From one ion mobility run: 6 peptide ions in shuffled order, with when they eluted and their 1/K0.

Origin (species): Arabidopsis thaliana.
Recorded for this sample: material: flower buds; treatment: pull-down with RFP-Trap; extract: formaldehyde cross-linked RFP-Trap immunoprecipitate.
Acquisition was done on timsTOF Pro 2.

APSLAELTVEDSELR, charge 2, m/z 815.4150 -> 1/K0 1.054, RT 57.1 min
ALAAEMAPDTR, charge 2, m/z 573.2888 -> 1/K0 0.874, RT 22.0 min
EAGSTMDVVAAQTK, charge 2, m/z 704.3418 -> 1/K0 0.966, RT 22.6 min
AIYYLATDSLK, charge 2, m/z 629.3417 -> 1/K0 0.985, RT 47.6 min
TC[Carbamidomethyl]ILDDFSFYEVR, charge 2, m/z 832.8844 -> 1/K0 1.077, RT 71.7 min
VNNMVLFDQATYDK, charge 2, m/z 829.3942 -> 1/K0 1.054, RT 50.5 min